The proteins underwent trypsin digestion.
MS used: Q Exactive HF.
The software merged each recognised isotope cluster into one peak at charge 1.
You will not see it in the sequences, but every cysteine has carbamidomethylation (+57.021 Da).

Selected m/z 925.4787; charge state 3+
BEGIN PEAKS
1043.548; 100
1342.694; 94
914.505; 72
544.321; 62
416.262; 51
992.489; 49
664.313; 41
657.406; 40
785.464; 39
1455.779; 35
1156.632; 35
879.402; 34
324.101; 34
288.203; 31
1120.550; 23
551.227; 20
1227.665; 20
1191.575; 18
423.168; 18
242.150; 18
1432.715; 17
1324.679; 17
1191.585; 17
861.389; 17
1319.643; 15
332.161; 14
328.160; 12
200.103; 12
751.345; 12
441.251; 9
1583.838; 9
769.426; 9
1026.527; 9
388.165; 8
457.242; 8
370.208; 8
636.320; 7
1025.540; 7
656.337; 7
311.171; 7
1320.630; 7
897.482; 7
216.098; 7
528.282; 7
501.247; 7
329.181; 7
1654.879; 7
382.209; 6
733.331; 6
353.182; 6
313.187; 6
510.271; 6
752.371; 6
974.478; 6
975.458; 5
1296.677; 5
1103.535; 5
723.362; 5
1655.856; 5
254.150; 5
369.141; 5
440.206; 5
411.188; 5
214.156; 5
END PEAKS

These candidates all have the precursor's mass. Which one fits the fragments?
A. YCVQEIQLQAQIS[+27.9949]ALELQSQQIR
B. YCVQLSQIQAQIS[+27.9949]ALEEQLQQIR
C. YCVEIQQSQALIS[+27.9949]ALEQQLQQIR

The answer is B. Ion matches (b and y): 6 for A, 24 for B and 8 for C.

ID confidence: probable
Ion assignments: 288.203 -> y2, 416.262 -> y3, 544.321 -> y4, 657.406 -> y5, 785.464 -> y6, 914.505 -> y7, 1043.548 -> y8, 1156.632 -> y9, 1227.665 -> y10, 1342.694 -> y11, 1455.779 -> y12, 1583.838 -> y13, 1654.879 -> y14, 324.101 -> b2, 423.168 -> b3, 551.227 -> b4, 664.313 -> b5, 751.345 -> b6, 879.402 -> b7, 992.489 -> b8, 1120.550 -> b9, 1191.585 -> b10, 1319.643 -> b11, 1432.715 -> b12, 897.482 -> y7-NH3, 1025.540 -> y8-H2O, 1026.527 -> y8-NH3, 1324.679 -> y11-H2O, 733.331 -> b6-H2O, 861.389 -> b7-H2O, 974.478 -> b8-H2O, 975.458 -> b8-NH3, 636.320 -> a5, 200.103 -> QA internal, 214.156 -> QL-CO internal, 216.098 -> SQ internal, 242.150 -> QL internal, 311.171 -> QLS-H2O internal, 313.187 -> IQA internal, 328.160 -> QAQ internal, 329.181 -> QLS internal, 370.208 -> QIQ internal, 388.165 -> CVQ internal, 457.242 -> QLSQ internal, 501.247 -> CVQL internal